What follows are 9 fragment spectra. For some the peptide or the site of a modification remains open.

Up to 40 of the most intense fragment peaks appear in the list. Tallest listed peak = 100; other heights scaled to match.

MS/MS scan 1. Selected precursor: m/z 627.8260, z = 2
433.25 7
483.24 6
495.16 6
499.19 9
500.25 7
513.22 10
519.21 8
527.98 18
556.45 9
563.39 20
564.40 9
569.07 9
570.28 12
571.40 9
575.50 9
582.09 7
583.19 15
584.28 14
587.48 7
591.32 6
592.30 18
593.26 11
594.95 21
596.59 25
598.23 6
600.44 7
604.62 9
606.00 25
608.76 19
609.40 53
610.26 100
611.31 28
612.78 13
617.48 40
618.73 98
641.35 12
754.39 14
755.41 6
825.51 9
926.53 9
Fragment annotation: 433.25 is y5, 483.24 is b6-H2O, 527.98 is y12++, 570.28 is y6, 592.30 is y13++, 618.73 is p-H2O++, 641.35 is y7, 754.39 is y8, 755.41 is y8 iso1, 825.51 is y9, 926.53 is y10
Candidates, best first:
* AEGATAIAHGATGK [0.99]

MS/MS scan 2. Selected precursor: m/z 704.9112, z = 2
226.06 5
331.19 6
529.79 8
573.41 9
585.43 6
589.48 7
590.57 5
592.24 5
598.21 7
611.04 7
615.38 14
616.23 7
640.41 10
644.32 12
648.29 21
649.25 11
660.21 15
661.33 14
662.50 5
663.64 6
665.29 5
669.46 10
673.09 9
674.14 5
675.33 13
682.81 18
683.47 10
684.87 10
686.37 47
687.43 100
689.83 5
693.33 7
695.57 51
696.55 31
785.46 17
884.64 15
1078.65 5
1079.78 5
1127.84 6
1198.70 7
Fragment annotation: 331.19 is y3, 615.38 is y6, 616.23 is y6 iso1, 648.29 is y14++, 669.46 is y7-NH3, 686.37 is y7, 695.57 is p-H2O++, 785.46 is y8, 884.64 is y9, 1078.65 is b12, 1198.70 is y13
Candidates, best first:
* IPAGSVVVAGNLPSK [0.99]

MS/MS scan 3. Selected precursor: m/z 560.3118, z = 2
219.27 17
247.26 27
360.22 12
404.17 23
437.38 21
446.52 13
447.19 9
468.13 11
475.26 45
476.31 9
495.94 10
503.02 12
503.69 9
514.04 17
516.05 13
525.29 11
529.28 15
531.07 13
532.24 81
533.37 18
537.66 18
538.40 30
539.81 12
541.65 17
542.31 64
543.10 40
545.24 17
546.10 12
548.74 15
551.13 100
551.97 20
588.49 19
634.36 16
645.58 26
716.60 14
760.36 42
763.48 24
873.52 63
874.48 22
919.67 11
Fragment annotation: 219.27 is a2, 247.26 is b2, 360.22 is b3, 404.17 is y4, 437.38 is y9++, 447.19 is a4, 475.26 is y5 or b4, 532.24 is y6, 533.37 is y6 iso1, 551.13 is p-H2O++, 588.49 is b5, 645.58 is y7 or b6, 716.60 is b7, 760.36 is y8, 873.52 is y9
Candidates, best first:
* VFIDIGAGTAR [0.99]

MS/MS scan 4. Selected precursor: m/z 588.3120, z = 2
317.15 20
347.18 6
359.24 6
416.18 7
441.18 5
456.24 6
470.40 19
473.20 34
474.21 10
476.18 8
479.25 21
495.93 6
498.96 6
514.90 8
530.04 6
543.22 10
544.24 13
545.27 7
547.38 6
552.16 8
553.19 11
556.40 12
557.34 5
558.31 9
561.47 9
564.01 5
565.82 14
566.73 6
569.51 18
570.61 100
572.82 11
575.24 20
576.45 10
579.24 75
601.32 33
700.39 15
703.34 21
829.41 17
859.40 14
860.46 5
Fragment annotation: 317.15 is y3, 347.18 is b3, 416.18 is y4, 456.24 is y5-NH3, 470.40 is y9-H2O++, 473.20 is y5, 474.21 is y5 iso1, 476.18 is b4, 479.25 is y9++, 514.90 is y10++, 558.31 is b5-NH3, 575.24 is b5, 579.24 is p-H2O++, 601.32 is y6, 700.39 is y7, 703.34 is b6, 829.41 is y8, 859.40 is b8, 860.46 is b8 iso1
Candidates, best first:
* FAQEVQGVAAR [0.99]

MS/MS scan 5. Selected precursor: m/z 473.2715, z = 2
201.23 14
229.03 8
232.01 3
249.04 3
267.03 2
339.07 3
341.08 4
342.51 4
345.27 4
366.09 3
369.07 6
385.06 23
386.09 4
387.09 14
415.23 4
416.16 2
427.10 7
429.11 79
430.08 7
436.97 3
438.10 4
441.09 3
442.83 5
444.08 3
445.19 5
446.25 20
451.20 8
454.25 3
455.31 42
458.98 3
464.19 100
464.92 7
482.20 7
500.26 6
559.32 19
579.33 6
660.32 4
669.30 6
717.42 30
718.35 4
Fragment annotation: 201.23 is a2, 229.03 is b2, 345.27 is y3, 369.07 is b4-H2O, 387.09 is b4, 446.25 is y4, 464.19 is p-H2O++, 482.20 is b5-H2O, 500.26 is b5, 559.32 is y5, 660.32 is y6, 717.42 is y7, 718.35 is y7 iso1
Candidates, best first:
* DLGTITLGR [0.99]

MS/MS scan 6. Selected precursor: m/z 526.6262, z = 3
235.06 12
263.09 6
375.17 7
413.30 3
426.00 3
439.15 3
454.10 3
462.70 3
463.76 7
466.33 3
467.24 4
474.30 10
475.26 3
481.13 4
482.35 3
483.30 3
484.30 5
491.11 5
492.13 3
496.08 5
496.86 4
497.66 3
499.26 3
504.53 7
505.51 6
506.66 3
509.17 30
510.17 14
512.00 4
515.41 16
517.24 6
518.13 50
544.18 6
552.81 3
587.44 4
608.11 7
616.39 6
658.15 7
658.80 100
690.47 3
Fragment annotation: 235.06 is a2, 263.09 is b2, 375.17 is y3, 474.30 is y4, 475.26 is y4 iso1, 515.41 is y9++, 587.44 is y5, 658.80 is b12++ or y12++
Candidates, best first:
* YVTNAKGEQIVISR [0.99]

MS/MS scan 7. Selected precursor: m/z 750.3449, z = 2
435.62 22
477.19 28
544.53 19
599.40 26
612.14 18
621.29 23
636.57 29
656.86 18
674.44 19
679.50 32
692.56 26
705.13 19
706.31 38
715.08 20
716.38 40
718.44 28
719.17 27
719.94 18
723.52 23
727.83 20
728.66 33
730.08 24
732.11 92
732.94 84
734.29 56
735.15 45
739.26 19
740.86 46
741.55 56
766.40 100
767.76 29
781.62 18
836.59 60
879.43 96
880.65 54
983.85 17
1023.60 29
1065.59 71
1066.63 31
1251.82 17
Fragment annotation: 477.19 is y5, 621.29 is b5, 679.50 is y7, 716.38 is b6-H2O, 734.29 is b6, 741.55 is p-H2O++, 766.40 is y8, 879.43 is y9, 1023.60 is b9, 1065.59 is y10, 1066.63 is y10 iso1, 1251.82 is y12
Candidates, best first:
* FTDAWLSMAGSADK [0.90]

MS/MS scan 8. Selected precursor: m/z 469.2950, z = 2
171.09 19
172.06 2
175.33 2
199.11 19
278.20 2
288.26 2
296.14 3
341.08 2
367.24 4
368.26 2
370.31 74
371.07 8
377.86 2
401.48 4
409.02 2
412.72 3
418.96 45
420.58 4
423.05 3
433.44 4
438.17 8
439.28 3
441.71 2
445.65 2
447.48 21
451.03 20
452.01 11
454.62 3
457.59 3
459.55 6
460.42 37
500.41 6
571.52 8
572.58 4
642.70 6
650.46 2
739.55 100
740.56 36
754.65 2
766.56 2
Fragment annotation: 171.09 is a2, 199.11 is b2, 278.20 is b3-H2O, 288.26 is y2, 296.14 is b3, 367.24 is b4, 370.31 is y7++, 401.48 is y3, 418.96 is y8++, 438.17 is b5, 439.28 is b5 iso1, 460.42 is p-H2O++, 500.41 is y4, 571.52 is y5, 572.58 is y5 iso1, 650.46 is b7, 739.55 is y7, 740.56 is y7 iso1
Candidates, best first:
* TPPAAVLLR [0.99]

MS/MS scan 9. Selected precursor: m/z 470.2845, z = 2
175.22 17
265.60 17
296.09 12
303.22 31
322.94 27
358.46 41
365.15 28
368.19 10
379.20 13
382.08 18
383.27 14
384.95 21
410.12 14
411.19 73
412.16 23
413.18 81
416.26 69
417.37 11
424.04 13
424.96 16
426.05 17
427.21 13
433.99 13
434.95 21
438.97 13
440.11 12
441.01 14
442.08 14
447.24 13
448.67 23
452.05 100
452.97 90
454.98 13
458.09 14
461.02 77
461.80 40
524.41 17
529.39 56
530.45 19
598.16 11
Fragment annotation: 175.22 is y1, 296.09 is b3, 303.22 is y2, 322.94 is y5++, 358.46 is y6++, 411.19 is b4, 412.16 is b4 iso1, 416.26 is y3, 417.37 is y3 iso1, 461.02 is p-H2O++, 529.39 is y4, 530.45 is y4 iso1
Candidates, best first:
* (-17.03)-QIADILKR [0.80]

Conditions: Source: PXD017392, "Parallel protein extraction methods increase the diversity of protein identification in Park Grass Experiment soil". Recorded for this sample: organism: uncultivated soil bacteria; material: soil (bacterial protein); setting: grassland soil, untreated control area, 5-10 cm depth. enzyme=trypsin. The peptides were measured on LTQ Orbitrap. Fragment masses are of low resolution, good to about 0.5 m/z.